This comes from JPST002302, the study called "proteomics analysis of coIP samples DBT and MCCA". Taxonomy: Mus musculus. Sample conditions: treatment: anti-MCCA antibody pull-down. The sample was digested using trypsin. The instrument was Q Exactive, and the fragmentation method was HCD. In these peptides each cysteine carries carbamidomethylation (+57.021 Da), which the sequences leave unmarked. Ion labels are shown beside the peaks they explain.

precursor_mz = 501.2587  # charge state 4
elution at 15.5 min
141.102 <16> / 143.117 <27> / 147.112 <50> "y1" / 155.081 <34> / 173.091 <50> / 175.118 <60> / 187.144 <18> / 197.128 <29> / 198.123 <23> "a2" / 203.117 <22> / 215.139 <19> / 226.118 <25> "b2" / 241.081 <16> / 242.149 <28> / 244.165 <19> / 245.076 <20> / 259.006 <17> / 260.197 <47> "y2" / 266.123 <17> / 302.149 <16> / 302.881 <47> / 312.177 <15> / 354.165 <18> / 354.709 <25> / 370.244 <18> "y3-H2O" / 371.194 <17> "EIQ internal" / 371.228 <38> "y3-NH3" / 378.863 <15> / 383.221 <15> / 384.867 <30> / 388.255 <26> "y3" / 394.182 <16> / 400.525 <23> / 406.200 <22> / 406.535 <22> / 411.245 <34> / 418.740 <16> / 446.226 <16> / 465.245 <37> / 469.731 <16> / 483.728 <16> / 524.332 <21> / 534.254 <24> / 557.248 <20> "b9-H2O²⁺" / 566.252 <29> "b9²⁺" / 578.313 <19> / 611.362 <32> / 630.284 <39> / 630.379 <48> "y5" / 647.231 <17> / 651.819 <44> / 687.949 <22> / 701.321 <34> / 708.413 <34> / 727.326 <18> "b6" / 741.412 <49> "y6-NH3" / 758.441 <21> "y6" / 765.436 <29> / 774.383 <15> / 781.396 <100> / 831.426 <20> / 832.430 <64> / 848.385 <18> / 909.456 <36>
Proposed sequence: [+26.0157]-AQKDEEKM[+15.9949]EIQEIQLK
Reliability: probable
Also possible: nothing close
Calculated monoisotopic mass: 2001.0089 Da
Precursor mass error: -1.6 ppm
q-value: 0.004
From protein: Tropomyosin alpha-1 chain (Tpm1, P58771)
Location: 134-149